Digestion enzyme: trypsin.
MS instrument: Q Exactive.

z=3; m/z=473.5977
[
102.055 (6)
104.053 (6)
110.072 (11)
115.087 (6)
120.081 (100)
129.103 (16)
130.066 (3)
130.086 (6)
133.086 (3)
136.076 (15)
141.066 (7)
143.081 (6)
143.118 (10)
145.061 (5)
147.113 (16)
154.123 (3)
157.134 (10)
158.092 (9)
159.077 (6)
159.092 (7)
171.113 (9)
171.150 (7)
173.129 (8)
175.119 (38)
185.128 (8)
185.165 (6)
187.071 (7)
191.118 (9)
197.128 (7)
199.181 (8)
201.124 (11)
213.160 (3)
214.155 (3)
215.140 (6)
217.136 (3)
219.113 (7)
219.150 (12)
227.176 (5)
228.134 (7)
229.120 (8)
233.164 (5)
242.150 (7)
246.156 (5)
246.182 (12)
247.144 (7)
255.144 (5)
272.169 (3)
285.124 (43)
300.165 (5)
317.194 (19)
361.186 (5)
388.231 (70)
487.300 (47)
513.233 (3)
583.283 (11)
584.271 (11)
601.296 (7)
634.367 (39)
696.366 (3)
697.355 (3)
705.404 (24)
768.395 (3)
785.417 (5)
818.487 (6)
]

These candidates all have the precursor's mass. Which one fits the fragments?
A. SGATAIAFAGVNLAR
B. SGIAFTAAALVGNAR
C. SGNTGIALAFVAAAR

C fits best. b and y ion matches: 3 for A, 3 for B and 11 for C.

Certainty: 99%
Explained peaks: 115.087 (internal-AA-CO); 120.081 (Imm-F); 141.066 (internal-TG-H2O); 143.081 (internal-AA); 143.118 (internal-GI-CO); 145.061 (b2); 157.134 (internal-IA-CO); 158.092 (y1-NH3); 159.077 (internal-TG); 171.113 (internal-GI); 175.119 (y1); 185.128 (internal-IA); 191.118 (internal-AF-CO); 219.113 (internal-AF); 219.150 (internal-FV-CO); 242.150 (internal-GIA); 246.156 (y2); 247.144 (internal-FV); 300.165 (y3-NH3); 317.194 (y3); 388.231 (y4); 487.300 (y5); 513.233 (b6-NH3); 583.283 (b7-H2O); 584.271 (b7-NH3); 601.296 (b7); 634.367 (y6); 696.366 (b8-H2O); 697.355 (b8-NH3); 705.404 (y7); 768.395 (b9-NH3); 785.417 (b9); 818.487 (y8)